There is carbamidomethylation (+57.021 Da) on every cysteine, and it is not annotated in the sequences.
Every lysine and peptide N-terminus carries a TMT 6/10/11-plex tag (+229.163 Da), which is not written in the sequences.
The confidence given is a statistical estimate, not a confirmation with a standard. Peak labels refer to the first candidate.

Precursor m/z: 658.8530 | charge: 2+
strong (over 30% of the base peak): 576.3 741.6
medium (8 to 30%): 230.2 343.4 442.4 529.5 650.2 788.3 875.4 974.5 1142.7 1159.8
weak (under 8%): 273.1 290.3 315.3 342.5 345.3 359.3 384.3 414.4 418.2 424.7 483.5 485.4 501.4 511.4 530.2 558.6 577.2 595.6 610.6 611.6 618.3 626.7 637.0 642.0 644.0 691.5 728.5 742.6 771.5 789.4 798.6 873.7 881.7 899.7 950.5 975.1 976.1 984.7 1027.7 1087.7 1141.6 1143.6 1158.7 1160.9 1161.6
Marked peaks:
m/z 576.3: y5
m/z 788.3: y7 +PD
m/z 875.4: y8 +S
m/z 974.5: y9 +V
m/z 343.4: b1 +L
m/z 442.4: b2 +V
m/z 529.5: b3 +S
m/z 741.6: b5 +PD
m/z 899.7: b7 +GT
m/z 1027.7: b8 +Q
m/z 1142.7: b9 +D
m/z 511.4: b3-H2O
m/z 315.3: a1
m/z 414.4: a2
m/z 650.2: p-H2O^2+
m/z 577.2: y5 iso1
m/z 742.6: b5 iso1
m/z 789.4: y7 iso1
m/z 1143.6: b9 iso1
Top hit: LVSPDGTQDR
Conf.: almost certain
PTMs: only the fixed ones
Formula: C52[13C]4H94N15[15N]O20
Theoretical neutral mass: 1315.6935 Da
Mass error: -1.5 ppm
Share of listed intensity explained: 77%
Bond coverage: 7 of 9
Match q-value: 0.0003
Precursor neutral mass: 1315.691 Da
Order not shown by the fragments: P4-D5, G6-T7

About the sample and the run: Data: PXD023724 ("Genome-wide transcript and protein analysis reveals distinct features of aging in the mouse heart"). The biological material was derived from Mus musculus. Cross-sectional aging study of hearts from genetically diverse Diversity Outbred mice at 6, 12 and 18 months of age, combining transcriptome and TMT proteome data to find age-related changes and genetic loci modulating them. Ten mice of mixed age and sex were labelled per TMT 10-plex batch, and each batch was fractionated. Sample conditions: strain: Diversity Outbred; material: heart; mixed in run: 10 mice of ages 6, 12 and 18 months, both sexes. The digesting enzyme was trypsin. MS instrument: Orbitrap Fusion | fragmentation: CID. Fragment masses are of low resolution, good to about 0.5 m/z.